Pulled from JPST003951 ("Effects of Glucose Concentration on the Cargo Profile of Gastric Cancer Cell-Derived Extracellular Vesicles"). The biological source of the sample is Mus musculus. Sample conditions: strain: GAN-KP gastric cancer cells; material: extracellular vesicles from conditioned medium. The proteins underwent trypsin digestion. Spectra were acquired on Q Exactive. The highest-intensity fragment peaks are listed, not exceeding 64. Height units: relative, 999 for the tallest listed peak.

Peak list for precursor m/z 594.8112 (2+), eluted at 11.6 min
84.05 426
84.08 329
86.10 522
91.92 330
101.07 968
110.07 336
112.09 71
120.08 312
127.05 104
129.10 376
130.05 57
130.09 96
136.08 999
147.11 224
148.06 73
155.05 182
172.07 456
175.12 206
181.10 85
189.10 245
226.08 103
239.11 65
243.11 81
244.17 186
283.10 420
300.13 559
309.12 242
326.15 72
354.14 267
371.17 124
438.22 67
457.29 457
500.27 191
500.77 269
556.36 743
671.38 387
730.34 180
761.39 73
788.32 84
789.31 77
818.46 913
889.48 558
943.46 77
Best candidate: GNQAFDVGRPK (prob. 99%)
Modifications: none
Molecular formula: C51H81N17O16
Monoisotopic mass: 1187.6047 Da
Precursor error: +2.6 ppm
Share of listed intensity explained: 68%
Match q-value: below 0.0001
Neutral mass: 1187.608 Da
Order taken from the database: G1-N2, G8-R9
Fragment matches:
ion	m/z
Imm-Q-NH3	84.05
Imm-K-NH3	84.08
Imm-Q	101.07
Imm-R-NH3	112.09
Imm-F	120.08
y1-H2O	129.10
y1-NH3	130.09
y1	147.11
b2-NH3	155.05
b2	172.07
internal NQ	243.11
y2	244.17
b3-NH3	283.10
b3	300.13
b4-NH3	354.14
b4	371.17
y4	457.29
y9-H2O²⁺	500.27
y9-NH3²⁺	500.77
y5	556.36
y6	671.38
y7	818.46
y8	889.48